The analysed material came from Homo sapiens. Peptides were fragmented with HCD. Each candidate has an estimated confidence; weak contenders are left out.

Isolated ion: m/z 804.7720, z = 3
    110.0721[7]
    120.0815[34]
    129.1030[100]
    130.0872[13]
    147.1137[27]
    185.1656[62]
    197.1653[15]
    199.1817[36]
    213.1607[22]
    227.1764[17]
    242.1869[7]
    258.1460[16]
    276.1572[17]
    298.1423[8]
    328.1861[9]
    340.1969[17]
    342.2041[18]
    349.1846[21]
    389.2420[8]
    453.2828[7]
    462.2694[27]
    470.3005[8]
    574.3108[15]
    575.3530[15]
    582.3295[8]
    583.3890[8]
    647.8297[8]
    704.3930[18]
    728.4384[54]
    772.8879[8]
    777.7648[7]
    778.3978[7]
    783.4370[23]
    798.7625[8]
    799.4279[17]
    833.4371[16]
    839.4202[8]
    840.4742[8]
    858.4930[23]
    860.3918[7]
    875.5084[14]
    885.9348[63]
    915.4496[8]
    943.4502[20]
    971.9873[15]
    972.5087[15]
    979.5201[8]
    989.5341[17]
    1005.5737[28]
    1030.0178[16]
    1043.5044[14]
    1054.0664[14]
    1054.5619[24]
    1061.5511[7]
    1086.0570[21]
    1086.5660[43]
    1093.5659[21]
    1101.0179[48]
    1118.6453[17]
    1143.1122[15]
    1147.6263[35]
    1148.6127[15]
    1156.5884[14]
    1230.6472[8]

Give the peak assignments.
{"y1+": 147.11, "y2+": 276.16, "y3+": 389.24, "y6+": 728.44, "y7+": 875.51, "y8+": 989.53, "y10+": 1147.63, "y10++": 574.31, "y11++": 647.83, "y16++": 915.45, "y17++": 971.99, "y19++": 1086.06, "b2+": 242.19, "b4+": 470.30, "b5+": 583.39, "b8+": 858.49, "b9+": 1005.57, "b10+": 1118.65, "y1-H2O+": 129.10, "y1-NH3+": 130.09, "y2-H2O+": 258.15, "y8-NH3+": 972.51, "y11-CH4SO+": 1230.65, "y19-CH4SO++": 1054.07, "b8-H2O+": 840.47, "prec-CH4SO+++": 783.44, "prec-H2O+++": 798.76, "internal-PNK": 340.20, "internal-ILD": 342.20, "internal-PNKI": 453.28, "internal-PNKIE": 582.33, "Imm-F": 120.08, "y19-CH4SO++ isotope": 1054.56, "y19++ isotope": 1086.57}

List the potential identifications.
KILDLSSTFLM[Oxidation]GTNFPNKIEK (almost certain, 99%)

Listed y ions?
y1, y2, y3, y6, y7, y8, y10, y11, y16, y17 and y19.

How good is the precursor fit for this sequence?
The m/z should be 804.7663 in theory, so the error is +7.1 ppm.

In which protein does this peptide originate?
Mitochondrial intermediate peptidase (MIPEP, Q99797), residues 211 to 231.